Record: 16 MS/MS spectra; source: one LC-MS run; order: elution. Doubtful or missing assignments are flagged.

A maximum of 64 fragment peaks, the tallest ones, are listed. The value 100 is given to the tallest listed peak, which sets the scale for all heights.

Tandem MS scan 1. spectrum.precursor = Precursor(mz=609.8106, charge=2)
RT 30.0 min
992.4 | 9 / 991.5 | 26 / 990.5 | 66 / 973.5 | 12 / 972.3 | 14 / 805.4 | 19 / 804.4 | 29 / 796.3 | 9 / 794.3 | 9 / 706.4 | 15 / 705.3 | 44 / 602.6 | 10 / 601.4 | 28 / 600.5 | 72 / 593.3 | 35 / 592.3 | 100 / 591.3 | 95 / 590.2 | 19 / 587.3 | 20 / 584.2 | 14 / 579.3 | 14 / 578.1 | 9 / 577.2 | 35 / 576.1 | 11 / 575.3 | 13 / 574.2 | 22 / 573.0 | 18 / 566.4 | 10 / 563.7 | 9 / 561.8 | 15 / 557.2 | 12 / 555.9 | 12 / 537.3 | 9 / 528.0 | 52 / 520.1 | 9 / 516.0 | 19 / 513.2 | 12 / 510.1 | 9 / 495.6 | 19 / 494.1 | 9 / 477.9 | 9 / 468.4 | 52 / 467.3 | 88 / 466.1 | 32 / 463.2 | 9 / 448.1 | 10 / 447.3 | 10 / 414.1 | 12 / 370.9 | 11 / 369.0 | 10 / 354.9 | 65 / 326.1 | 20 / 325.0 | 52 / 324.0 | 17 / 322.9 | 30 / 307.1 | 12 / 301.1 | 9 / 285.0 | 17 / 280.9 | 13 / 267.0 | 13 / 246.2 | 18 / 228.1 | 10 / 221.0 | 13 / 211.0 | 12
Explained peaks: 211.0 [b2-NH3], 228.1 [b2], 246.2 [y2], 285.0 [b3], 325.0 [y6²⁺], 414.1 [b4], 448.1 [y4], 467.3 [y9²⁺], 513.2 [b5], 600.5 [parent-H2O²⁺], 705.3 [y7], 706.4 [y7+i], 804.4 [y8], 805.4 [y8+i], 972.3 [b10], 990.5 [y10], 991.5 [y10+i]
Best match: VQGEVGSLSDAR at M+1 - 99%

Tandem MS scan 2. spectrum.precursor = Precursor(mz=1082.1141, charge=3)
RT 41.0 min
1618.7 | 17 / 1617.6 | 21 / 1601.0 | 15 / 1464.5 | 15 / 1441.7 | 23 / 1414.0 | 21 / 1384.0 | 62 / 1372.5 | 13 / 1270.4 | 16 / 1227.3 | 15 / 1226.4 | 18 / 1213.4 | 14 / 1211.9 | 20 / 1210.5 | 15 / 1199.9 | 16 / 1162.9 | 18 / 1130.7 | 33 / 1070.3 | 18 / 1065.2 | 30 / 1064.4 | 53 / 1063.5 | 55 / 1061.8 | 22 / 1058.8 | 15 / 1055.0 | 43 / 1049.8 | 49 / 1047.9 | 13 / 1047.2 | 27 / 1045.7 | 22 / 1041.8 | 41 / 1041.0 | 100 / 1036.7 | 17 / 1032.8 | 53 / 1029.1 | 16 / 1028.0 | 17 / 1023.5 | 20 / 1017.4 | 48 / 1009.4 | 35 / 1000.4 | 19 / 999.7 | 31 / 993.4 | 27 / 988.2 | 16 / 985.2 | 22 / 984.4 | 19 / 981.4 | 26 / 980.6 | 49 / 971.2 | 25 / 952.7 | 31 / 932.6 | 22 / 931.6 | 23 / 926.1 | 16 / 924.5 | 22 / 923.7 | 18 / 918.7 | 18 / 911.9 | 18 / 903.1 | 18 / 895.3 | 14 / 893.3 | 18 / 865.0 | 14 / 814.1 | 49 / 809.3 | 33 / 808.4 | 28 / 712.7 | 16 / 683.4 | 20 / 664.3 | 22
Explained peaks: 664.3 [y15²⁺], 808.4 [y9], 809.3 [b21²⁺], 814.1 [y19²⁺], 895.3 [y20²⁺], 952.7 [y22²⁺], 980.6 [y23²⁺], 984.4 [b13], 993.4 [y11], 1009.4 [y24²⁺], 1130.7 [y27²⁺], 1211.9 [y28²⁺], 1213.4 [y13], 1226.4 [b16], 1227.3 [b16+i], 1270.4 [y14], 1414.0 [b36²⁺], 1441.7 [y17], 1464.5 [y35²⁺], 1617.6 [b21], 1618.7 [b21+i]
Best match: GGSGGYGGGGGGYGGQGGGGYGQGGGGGYGQGGGGYGGQR at M+1 - 90%

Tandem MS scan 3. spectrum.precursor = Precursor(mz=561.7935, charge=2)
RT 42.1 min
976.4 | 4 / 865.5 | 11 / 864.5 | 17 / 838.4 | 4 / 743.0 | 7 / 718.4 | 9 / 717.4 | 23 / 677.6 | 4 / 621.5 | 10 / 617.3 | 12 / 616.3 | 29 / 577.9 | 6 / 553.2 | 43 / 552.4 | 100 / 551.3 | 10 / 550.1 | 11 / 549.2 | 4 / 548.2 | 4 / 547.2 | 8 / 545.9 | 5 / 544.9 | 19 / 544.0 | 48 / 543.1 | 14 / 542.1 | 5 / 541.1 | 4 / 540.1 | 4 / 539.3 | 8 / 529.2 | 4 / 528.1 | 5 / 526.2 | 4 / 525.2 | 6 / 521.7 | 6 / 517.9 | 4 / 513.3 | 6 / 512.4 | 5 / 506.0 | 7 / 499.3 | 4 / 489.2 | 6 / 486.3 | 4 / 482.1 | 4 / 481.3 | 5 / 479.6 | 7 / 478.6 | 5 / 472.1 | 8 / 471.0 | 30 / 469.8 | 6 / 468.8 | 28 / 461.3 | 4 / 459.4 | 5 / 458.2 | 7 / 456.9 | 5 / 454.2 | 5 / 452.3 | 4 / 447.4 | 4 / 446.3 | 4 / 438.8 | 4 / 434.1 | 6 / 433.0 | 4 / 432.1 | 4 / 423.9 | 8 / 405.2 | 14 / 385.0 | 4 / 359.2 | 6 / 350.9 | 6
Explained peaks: 359.2 [y3], 405.2 [b3], 423.9 [y8-H2O²⁺], 552.4 [parent-H2O²⁺], 616.3 [y6], 617.3 [y6+i], 717.4 [y7], 718.4 [y7+i], 864.5 [y8], 865.5 [y8+i]
Best match: C[Carbamidomethyl]PFTGTVAIR at M+1 - 99%

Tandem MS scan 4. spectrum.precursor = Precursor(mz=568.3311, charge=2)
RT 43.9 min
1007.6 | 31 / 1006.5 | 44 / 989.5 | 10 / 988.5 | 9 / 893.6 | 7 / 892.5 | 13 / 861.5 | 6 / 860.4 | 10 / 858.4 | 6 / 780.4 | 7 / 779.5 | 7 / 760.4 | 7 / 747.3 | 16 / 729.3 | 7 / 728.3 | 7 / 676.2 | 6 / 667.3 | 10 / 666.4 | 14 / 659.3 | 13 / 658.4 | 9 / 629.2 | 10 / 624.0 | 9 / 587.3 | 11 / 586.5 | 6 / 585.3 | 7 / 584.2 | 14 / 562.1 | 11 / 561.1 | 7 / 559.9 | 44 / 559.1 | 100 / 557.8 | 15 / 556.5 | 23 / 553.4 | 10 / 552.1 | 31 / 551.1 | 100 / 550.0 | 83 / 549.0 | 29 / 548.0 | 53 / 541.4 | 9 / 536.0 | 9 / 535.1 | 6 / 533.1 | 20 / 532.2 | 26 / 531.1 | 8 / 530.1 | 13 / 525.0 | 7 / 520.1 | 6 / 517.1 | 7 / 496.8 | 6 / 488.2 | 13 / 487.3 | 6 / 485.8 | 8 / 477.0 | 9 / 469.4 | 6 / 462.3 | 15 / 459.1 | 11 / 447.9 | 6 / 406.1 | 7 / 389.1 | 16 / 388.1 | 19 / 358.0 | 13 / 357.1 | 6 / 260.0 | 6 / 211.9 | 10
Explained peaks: 388.1 [y3], 469.4 [b4], 551.1 [y4], 552.1 [y4+i], 559.1 [parent-H2O²⁺], 584.2 [b5], 585.3 [b5+i], 666.4 [y5], 747.3 [b6], 779.5 [y6], 860.4 [b7], 861.5 [b7+i], 892.5 [y7], 893.6 [y7+i], 988.5 [b8], 989.5 [y8-NH3], 1006.5 [y8], 1007.6 [y8+i]
Best match: KNLIDYIQK at M+1 - 99%

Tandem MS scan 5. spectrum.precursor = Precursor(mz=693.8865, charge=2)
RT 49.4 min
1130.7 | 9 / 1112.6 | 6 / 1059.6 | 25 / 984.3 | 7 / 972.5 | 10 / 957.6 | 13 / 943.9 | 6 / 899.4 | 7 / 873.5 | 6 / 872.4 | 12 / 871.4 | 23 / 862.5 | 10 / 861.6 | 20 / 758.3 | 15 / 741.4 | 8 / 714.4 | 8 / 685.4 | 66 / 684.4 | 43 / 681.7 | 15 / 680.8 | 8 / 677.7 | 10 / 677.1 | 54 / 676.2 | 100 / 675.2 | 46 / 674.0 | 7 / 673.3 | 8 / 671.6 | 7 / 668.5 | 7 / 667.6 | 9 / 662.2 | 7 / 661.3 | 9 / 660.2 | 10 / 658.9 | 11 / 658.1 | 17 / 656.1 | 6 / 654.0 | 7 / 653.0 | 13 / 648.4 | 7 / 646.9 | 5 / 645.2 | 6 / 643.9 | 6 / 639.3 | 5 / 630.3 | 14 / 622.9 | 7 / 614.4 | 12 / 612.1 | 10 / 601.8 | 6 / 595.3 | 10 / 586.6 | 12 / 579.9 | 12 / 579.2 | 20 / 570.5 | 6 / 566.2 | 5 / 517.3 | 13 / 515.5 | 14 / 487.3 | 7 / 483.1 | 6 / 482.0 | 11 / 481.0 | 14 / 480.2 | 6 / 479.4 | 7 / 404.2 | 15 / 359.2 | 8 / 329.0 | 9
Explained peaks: 359.2 [y3], 479.4 [y8²⁺], 487.3 [y4], 586.6 [y5], 684.4 [parent-H2O²⁺], 685.4 [parent-NH3²⁺], 714.4 [y6], 899.4 [b8], 957.6 [y8]
Best match: IDSLNEQVQVLK at M+1 - 65%

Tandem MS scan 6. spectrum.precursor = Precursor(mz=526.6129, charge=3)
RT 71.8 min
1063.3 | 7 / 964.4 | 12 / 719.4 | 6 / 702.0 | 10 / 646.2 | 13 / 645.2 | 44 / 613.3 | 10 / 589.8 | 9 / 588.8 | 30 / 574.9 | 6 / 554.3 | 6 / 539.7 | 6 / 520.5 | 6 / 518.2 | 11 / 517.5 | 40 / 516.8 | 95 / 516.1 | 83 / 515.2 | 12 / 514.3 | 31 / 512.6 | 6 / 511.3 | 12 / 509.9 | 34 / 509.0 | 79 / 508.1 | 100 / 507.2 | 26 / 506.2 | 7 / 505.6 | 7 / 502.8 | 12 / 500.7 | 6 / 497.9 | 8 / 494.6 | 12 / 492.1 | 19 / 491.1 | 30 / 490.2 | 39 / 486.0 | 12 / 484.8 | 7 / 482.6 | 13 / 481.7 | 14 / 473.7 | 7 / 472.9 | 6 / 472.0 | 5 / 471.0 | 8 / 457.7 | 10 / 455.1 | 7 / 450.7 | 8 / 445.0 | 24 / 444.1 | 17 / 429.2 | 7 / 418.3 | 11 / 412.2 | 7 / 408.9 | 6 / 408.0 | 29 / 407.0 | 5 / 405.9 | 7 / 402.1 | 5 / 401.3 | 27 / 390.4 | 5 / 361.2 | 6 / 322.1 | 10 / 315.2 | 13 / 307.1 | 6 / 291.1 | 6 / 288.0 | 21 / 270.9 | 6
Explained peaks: 288.0 [y2], 401.3 [y3], 402.1 [y3+i], 418.3 [b8²⁺], 473.7 [b9-H2O²⁺], 507.2 [y9²⁺], 514.3 [y4], 515.2 [y4+i], 520.5 [parent-H2O³⁺], 588.8 [b11²⁺], 613.3 [y5], 645.2 [b12²⁺], 702.0 [b13²⁺], 964.4 [b9], 1063.3 [b10]
Best match: VAYDDGDVEVLLLR at M+1 - 90%

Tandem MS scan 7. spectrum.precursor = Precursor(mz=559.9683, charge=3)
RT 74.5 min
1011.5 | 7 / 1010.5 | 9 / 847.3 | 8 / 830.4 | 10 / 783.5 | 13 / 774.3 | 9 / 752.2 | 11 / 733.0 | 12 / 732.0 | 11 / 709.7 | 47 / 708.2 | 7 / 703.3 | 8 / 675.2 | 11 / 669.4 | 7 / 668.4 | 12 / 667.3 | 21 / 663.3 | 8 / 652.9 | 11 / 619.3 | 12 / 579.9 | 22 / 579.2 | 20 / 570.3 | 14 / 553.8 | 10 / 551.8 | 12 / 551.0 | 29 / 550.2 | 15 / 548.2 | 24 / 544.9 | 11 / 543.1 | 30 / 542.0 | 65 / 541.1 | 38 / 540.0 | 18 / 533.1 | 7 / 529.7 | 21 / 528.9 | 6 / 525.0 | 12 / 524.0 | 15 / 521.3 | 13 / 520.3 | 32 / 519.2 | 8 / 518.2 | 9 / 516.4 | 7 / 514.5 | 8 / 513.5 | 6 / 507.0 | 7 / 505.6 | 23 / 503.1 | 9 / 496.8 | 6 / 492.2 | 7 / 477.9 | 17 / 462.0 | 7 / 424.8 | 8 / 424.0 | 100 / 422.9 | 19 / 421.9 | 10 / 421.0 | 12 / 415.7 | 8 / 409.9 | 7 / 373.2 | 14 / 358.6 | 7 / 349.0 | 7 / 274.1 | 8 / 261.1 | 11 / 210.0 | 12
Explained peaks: 274.1 [y2], 358.6 [b6²⁺], 373.2 [y3], 424.0 [b7²⁺], 496.8 [b8-H2O²⁺], 505.6 [b8²⁺], 518.2 [b4], 520.3 [y4], 521.3 [y4+i], 529.7 [y8²⁺], 553.8 [parent-H2O³⁺], 570.3 [b9-H2O²⁺], 579.2 [b9²⁺], 619.3 [b5], 652.9 [b10²⁺], 667.3 [y5], 668.4 [y5+i], 752.2 [b12²⁺], 830.4 [y6], 847.3 [b7], 1010.5 [b8], 1011.5 [b8+i]
Best match: KEIFTPMYFFVVR at M+1 - 99%

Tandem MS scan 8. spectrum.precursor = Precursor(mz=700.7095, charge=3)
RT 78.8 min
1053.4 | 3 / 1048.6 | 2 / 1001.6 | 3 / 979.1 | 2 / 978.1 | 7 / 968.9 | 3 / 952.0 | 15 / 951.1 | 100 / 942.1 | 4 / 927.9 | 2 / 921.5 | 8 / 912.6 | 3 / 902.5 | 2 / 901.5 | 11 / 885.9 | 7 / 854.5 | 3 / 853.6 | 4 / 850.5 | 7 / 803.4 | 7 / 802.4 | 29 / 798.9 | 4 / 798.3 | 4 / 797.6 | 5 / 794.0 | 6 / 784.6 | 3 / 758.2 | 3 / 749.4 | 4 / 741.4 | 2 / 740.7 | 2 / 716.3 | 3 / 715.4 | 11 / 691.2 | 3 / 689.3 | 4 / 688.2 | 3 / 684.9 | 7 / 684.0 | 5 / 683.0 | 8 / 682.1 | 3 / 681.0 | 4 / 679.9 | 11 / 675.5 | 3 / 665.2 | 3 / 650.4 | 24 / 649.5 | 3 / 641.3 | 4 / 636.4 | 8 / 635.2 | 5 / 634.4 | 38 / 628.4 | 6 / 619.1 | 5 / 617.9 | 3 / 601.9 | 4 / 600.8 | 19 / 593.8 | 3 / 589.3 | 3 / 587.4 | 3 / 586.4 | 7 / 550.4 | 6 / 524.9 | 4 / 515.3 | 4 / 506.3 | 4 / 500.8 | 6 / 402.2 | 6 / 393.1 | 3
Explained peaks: 393.1 [y3], 506.3 [y4], 715.4 [y6-NH3], 716.3 [y6-NH3+i]
Best match: AASTPEAPNLQESALLIFAR at M+1 - 65%

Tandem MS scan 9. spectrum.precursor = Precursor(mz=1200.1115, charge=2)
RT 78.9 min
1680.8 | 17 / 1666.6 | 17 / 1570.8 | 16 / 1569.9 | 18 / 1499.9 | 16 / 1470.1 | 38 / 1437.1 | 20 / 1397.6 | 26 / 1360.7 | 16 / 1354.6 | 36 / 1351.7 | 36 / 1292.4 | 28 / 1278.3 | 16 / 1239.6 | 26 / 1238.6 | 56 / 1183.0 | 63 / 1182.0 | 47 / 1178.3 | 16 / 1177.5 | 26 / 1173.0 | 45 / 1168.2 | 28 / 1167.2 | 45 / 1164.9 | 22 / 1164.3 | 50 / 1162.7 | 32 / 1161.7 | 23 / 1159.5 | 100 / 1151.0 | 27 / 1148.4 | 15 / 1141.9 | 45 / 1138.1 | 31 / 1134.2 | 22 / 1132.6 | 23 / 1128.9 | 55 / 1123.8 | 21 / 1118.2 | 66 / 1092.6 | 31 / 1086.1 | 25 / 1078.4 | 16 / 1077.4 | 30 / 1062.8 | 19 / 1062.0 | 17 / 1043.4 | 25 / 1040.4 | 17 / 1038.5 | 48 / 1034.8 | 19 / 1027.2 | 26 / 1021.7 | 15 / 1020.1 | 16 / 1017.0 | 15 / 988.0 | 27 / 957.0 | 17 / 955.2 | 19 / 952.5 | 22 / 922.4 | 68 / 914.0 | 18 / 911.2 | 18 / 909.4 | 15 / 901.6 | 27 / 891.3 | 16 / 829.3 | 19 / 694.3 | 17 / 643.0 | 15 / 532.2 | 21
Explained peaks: 532.2 [y5], 829.3 [b7], 1038.5 [y10], 1132.6 [a10], 1238.6 [y12], 1239.6 [y12+i], 1351.7 [y13], 1360.7 [b12], 1569.9 [y15], 1570.8 [y15+i]
Best match: KLTDEEIAFIAESAANYSNLAK at M+1 - 90%

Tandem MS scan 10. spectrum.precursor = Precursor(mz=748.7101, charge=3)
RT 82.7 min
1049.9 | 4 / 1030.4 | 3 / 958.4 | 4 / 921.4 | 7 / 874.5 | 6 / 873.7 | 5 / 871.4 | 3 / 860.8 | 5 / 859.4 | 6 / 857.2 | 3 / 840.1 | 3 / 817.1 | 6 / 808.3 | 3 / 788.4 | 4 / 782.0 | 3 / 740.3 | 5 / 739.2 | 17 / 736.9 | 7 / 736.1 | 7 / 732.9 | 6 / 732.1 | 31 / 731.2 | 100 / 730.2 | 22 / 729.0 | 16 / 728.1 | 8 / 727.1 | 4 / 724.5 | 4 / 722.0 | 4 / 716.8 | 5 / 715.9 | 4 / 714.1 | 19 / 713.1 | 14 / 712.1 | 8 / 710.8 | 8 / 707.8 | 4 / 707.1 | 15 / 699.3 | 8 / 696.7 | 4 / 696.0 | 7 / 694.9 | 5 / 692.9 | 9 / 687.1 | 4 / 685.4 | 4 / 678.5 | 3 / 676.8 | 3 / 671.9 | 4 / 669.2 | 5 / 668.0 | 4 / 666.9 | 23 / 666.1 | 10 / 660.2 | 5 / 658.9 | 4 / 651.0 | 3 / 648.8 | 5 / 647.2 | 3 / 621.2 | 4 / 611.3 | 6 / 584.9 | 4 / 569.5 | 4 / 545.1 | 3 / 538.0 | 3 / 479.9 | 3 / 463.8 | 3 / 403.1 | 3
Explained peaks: 611.3 [b6], 692.9 [b12²⁺], 728.1 [b13²⁺], 788.4 [y6], 859.4 [y7]
Best match: LAAEILMQNWDVAQEELNR at M+1 - 90%

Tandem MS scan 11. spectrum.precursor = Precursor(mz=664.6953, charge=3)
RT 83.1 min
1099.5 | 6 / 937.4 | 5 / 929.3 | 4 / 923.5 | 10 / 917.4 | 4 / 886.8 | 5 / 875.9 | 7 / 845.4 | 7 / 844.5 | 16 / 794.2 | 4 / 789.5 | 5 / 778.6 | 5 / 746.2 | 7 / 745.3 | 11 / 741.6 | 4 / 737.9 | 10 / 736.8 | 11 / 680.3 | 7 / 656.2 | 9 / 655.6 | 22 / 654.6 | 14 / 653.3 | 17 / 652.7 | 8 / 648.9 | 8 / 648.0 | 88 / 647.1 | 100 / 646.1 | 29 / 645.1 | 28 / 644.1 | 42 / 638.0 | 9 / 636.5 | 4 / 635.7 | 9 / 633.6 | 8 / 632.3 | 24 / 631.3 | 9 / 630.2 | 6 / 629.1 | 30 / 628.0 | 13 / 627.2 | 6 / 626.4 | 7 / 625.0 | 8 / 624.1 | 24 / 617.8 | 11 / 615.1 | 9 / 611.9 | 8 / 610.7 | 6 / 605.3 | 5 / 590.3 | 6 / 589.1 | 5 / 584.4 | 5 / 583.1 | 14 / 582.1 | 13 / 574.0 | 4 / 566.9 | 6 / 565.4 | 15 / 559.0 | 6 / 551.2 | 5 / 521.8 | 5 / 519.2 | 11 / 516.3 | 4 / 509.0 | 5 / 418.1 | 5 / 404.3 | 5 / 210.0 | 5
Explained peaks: 404.3 [y4], 519.2 [y5], 565.4 [b11-H2O²⁺], 615.1 [b12-H2O²⁺], 624.1 [b12²⁺], 632.3 [y6], 736.8 [b14²⁺], 745.3 [y7], 746.2 [y7+i], 789.5 [b7], 844.5 [y8], 845.4 [y8+i], 923.5 [b18²⁺]
Best match: SAYIQLLDGSVVLLDEGAK at M+1 - 90%

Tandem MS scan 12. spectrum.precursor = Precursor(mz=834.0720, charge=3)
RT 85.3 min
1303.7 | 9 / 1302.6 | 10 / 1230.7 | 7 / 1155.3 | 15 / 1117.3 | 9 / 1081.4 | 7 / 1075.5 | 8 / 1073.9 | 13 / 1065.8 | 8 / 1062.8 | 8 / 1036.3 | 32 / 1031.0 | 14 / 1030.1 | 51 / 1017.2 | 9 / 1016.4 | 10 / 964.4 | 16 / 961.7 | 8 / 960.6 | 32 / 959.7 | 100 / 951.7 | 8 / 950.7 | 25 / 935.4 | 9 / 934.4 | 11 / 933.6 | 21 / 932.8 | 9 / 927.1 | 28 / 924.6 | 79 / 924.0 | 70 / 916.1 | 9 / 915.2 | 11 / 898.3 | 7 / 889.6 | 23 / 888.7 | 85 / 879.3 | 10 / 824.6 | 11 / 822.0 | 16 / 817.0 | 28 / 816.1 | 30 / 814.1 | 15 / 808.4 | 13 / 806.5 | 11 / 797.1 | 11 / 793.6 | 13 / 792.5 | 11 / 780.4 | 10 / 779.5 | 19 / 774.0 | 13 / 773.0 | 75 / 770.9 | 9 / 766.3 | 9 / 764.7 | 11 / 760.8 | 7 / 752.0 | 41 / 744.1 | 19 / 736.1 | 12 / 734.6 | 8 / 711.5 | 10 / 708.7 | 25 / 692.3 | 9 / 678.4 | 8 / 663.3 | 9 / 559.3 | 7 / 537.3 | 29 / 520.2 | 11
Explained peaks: 692.3 [y6], 770.9 [y14²⁺], 964.4 [y18²⁺], 1081.4 [y9], 1117.3 [b12], 1230.7 [b13]
Best match: ETTAAVSGLESAISTFELDEATEK at M+1 - 45%

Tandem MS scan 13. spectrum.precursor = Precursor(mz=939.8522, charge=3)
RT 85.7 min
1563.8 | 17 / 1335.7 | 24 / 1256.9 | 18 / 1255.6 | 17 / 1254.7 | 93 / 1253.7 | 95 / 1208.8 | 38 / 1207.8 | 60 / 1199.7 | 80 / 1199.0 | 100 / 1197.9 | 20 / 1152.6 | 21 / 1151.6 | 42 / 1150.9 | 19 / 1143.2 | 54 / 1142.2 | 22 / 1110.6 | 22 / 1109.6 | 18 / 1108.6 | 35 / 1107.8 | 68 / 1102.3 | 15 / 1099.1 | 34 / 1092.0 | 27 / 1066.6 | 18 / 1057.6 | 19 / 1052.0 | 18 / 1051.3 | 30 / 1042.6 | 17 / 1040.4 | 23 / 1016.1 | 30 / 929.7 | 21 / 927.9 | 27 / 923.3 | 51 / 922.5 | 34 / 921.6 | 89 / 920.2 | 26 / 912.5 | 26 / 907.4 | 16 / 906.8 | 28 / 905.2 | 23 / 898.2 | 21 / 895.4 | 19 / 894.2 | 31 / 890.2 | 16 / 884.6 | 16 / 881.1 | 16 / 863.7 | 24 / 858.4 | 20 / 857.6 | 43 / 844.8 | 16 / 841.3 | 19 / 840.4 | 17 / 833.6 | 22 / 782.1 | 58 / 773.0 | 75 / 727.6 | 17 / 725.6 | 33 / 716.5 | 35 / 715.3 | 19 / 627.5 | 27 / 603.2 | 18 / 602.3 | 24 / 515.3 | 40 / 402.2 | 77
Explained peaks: 402.2 [y4], 515.3 [y5], 602.3 [y6], 627.5 [y13²⁺], 715.3 [y7], 716.5 [b15-H2O²⁺], 725.6 [b15²⁺], 727.6 [y15²⁺], 773.0 [b16-H2O²⁺ or y24-H2O³⁺], 782.1 [b16²⁺], 840.4 [y9-NH3], 844.8 [y26³⁺], 857.6 [y9], 858.4 [y9+i], 884.6 [y19²⁺], 907.4 [a9], 1051.3 [b22²⁺], 1057.6 [y22-H2O²⁺], 1066.6 [y22²⁺], 1107.8 [b23²⁺], 1142.2 [b24-H2O²⁺], 1150.9 [b24²⁺], 1207.8 [b25²⁺], 1253.7 [y13], 1254.7 [y13+i], 1335.7 [b28²⁺]
Best match: LGIPTAMHNLGGVTSLPDLAAALSIPASK at M+2 - 85%

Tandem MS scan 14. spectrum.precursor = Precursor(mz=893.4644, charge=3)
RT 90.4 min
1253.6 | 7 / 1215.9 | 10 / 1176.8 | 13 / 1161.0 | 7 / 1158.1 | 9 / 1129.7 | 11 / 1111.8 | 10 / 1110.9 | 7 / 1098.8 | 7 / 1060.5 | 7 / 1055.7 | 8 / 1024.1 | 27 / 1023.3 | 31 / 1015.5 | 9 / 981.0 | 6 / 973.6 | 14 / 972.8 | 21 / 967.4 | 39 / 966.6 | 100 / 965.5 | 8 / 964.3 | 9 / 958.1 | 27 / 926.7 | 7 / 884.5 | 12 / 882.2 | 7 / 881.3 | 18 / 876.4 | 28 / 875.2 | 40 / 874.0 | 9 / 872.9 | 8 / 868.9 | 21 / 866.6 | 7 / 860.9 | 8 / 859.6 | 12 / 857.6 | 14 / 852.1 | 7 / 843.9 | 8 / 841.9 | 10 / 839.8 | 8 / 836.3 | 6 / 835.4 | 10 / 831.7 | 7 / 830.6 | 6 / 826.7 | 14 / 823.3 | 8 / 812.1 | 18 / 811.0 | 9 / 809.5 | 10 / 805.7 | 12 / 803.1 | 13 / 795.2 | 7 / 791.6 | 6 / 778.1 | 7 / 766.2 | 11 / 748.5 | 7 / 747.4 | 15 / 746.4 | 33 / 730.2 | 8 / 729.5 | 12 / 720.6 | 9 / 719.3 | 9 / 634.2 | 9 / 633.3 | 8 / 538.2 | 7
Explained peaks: 633.3 [b5], 719.3 [y7], 746.4 [b6], 747.4 [b6+i], 812.1 [y15²⁺], 859.6 [b15²⁺ or y16-H2O²⁺], 868.9 [y16²⁺], 966.6 [y18²⁺], 1015.5 [b18²⁺], 1023.3 [y19²⁺], 1055.7 [b9], 1129.7 [b20²⁺], 1158.1 [b21²⁺], 1161.0 [y21²⁺]
Best match: LDQYLLPVIQGSFENIQAEVGSEK at M+1 - 85%

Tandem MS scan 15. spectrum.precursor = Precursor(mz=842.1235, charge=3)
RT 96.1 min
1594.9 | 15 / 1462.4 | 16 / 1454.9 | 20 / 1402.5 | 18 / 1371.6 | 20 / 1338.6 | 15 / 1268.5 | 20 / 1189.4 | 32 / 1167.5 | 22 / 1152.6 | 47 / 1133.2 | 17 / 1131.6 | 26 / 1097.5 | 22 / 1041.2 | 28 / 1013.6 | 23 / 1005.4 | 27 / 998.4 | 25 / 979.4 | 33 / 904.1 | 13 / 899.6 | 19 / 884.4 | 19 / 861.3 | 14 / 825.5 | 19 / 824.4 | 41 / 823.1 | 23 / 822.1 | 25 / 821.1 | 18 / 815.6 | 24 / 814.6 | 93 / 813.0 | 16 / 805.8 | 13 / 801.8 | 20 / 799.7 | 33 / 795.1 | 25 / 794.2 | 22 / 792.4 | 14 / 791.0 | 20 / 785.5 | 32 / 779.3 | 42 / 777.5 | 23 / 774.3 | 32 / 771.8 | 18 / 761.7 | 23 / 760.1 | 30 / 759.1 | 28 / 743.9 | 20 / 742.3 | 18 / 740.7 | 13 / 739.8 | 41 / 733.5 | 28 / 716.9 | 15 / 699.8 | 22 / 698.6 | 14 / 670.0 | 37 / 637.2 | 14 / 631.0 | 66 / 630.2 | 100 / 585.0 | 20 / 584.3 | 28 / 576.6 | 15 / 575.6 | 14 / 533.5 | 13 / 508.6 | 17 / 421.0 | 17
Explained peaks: 670.0 [y13²⁺], 813.0 [b16²⁺], 884.4 [b8], 899.6 [y8], 998.4 [y9], 1097.5 [b21²⁺], 1152.6 [y11], 1167.5 [b11-H2O], 1189.4 [b23²⁺], 1338.6 [y13], 1371.6 [b13]
Best match: QLDELGDISTLADPGVVDQLIALK at M+1 - 65%

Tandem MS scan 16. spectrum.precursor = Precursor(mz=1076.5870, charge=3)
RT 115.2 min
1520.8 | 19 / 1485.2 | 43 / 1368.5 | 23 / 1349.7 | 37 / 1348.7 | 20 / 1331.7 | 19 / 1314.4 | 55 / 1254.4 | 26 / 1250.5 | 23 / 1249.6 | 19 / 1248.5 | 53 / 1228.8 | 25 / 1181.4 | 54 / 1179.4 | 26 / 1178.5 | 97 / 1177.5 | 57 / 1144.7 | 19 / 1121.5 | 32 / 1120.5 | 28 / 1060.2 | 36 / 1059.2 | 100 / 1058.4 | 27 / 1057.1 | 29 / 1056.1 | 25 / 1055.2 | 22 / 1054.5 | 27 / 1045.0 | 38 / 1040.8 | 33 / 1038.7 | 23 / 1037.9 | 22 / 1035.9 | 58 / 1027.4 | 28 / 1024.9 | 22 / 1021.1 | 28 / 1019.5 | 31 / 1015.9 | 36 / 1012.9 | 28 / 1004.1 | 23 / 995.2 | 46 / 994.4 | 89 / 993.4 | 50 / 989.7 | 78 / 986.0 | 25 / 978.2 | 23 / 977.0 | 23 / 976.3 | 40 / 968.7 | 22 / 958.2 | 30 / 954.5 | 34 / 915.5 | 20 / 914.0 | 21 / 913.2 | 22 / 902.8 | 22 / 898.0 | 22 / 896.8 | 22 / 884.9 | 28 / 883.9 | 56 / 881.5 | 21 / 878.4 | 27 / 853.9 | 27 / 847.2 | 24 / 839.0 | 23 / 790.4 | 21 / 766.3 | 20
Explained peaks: 790.4 [y8], 881.5 [b10], 883.9 [b19²⁺], 989.7 [b21²⁺], 994.4 [b11], 995.2 [b11+i], 1121.5 [y11], 1178.5 [y12], 1179.4 [y12+i], 1314.4 [y27²⁺], 1348.7 [y14], 1349.7 [y28²⁺], 1485.2 [y31²⁺]
Best match: GSLGTIAPIAIGFIVGANILVAGPFSGGSMN[Deamidated]PAR at M+1 - 45%; alternatively GSLGTIAPIAIGFIVGANILVAGPFSGGSMNPAR at M+2 - 35%

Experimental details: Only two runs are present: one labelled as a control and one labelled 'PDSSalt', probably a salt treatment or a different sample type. Proteins were digested with trypsin. Tandem mass spectra were obtained by CID. Fragment m/z values are accurate only to about 0.5.